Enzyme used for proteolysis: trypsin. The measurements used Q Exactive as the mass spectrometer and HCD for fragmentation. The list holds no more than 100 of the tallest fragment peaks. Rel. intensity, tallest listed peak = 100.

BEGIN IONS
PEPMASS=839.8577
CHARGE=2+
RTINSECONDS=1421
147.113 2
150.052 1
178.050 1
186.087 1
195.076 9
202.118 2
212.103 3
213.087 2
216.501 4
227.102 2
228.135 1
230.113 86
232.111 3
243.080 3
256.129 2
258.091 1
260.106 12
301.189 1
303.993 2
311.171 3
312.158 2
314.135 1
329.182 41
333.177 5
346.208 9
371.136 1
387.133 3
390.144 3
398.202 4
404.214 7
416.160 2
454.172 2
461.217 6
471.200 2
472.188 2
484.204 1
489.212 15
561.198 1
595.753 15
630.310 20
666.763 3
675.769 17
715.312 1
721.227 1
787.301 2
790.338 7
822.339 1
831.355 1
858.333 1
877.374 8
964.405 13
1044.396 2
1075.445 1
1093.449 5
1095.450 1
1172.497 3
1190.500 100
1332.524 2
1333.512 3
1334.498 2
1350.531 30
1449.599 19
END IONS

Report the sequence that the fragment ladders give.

Since the precursor at m/z 839.8577 has charge 2+, its neutral mass is 1677.701 Da.

y series | from C-terminus | start H2O + H+ (19.018):
y1 147.113: +128.095 = K
y 333.177: +186.064 = a gap that may be W, or A + D, or E + G (this step gives no order)
y 404.214: +71.037 = A
y 630.310: +226.096 = a gap that may be E + P (this step gives no order)
y 790.338: +160.028 = C(+57.02)
y 877.374: +87.036 = S
y 964.405: +87.031 = S
y 1093.449: +129.044 = E
y 1190.500: +97.051 = P
y 1350.531: +160.031 = C(+57.02)
y 1449.599: +99.068 = V
Spacing between the final y ion and MH+: 229.11 = a gap that may be Q + T (this step gives no order)

b ladder, starting at 1.007 for a proton, read from the N-terminus:
b2 230.113: +229.106 = a gap that may be Q + T (this step gives no order)
b3 329.182: +99.069 = V
b4 489.212: +160.030 = C(+57.02)
b6 715.312: +226.100 = a gap that may be E + P (this step gives no order)

So far the sequence reads <gap 229.106>VC[Carbamidomethyl]PESSC[Carbamidomethyl]<gap 226.096>A<gap 186.064>K, with masses in place of the unread parts.

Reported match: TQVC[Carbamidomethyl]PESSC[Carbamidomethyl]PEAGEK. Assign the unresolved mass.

- TQ: calculated 229.106, observed 229.106
- PE: calculated 226.095, observed 226.096
- GE: calculated 186.064, observed 186.064
Total: 1677.697 Da calculated, 1677.701 Da from the precursor.

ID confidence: near certain
Identified fragments: y1 = 147.113 | y3 = 333.177 | y4 = 404.214 | y6 = 630.310 | y7 = 790.338 | y8 = 877.374 | y9 = 964.405 | y10 = 1093.449 | y11 = 1190.500 | y11++ = 595.753 | y12 = 1350.531 | y12++ = 675.769 | y13 = 1449.599 | b2 = 230.113 | b3 = 329.182 | b4 = 489.212 | b6 = 715.312 | y10-H2O = 1075.445 | y11-H2O = 1172.497 | y12-H2O = 1332.524 | y12-NH3 = 1333.512 | y12-H2O++ = 666.763 | b2-H2O = 212.103 | b2-NH3 = 213.087 | b3-H2O = 311.171 | b3-NH3 = 312.158 | b4-H2O = 471.200 | b4-NH3 = 472.188 | a2 = 202.118 | a3 = 301.189 | a4 = 461.217 | int PE = 227.102 | int QV = 228.135 | int VC[Carbamidomethyl]-CO = 232.111 | int C[Carbamidomethyl]P = 258.091 | int VC[Carbamidomethyl] = 260.106 | int PES = 314.135 | int C[Carbamidomethyl]PE = 387.133 | int PEAGE = 484.204 | int PESSC[Carbamidomethyl] = 561.198